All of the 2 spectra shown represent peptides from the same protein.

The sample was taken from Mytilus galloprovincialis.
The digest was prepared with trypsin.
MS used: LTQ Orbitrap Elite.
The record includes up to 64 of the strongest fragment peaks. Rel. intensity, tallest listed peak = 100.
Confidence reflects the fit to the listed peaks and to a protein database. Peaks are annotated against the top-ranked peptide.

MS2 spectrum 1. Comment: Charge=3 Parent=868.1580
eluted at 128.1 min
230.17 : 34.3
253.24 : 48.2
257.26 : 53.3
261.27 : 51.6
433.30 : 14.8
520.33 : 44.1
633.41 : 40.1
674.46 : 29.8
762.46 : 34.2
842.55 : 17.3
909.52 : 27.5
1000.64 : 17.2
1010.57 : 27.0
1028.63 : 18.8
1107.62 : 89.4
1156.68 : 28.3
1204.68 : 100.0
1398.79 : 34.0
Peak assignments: y2 (433.30) | y3 (520.33) | y4 (633.41) | y5 (762.46) | y6 (909.52) | y7 (1010.57) | y8 (1107.62) | y9 (1204.68) | b2 (674.46) | b4 (842.55) | b5 (1028.63) | b6 (1156.68) | b8 (1398.79) | a5 (1000.64) | intact tag (230.17)
Best candidate: (tmt)-SK(tmt)PAWQQNPPTFELSGK(tmt)
P(correct): 0.99

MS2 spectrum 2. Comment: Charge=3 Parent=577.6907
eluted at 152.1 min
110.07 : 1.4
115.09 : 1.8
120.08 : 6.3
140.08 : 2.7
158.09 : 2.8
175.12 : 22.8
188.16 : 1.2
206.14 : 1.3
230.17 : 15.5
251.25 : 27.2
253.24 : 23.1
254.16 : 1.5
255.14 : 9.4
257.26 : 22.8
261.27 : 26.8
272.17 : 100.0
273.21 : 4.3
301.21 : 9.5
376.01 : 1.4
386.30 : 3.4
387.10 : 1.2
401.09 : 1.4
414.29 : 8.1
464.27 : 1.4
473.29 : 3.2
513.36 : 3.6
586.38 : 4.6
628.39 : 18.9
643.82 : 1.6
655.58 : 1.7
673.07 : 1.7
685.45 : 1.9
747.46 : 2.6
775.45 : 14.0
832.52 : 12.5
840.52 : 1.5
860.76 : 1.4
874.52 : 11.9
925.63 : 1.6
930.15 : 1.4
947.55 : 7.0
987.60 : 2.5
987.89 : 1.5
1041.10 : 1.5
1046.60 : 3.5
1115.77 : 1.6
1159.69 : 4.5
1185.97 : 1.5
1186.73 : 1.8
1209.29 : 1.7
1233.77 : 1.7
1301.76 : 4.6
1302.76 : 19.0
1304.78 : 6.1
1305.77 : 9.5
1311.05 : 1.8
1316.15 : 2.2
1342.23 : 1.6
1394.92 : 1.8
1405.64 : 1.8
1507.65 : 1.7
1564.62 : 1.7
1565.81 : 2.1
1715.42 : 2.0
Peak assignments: y1 (175.12) | y2 (272.17) | b1 (301.21) | b2 (414.29) | b3 (513.36) | b4 (628.39) | b5 (775.45) | b6 (874.52) | b7 (987.60) | y1-17 (158.09) | y2-18 (254.16) | y2-17 (255.14) | a1 (273.21) | a2 (386.30) | a5 (747.46) | internal-K(tmt)D (473.29) | internal-LK(tmt)D (586.38) | internal-VLK(tmt)D (685.45) | imm F (120.08) | intact tag (230.17)
Best candidate: (tmt)-AIVDFVLK(tmt)DPR
P(correct): 0.99

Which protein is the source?
Dynein heavy chain, axonemal (MGAL_10B002920, A0A8B6BVQ6).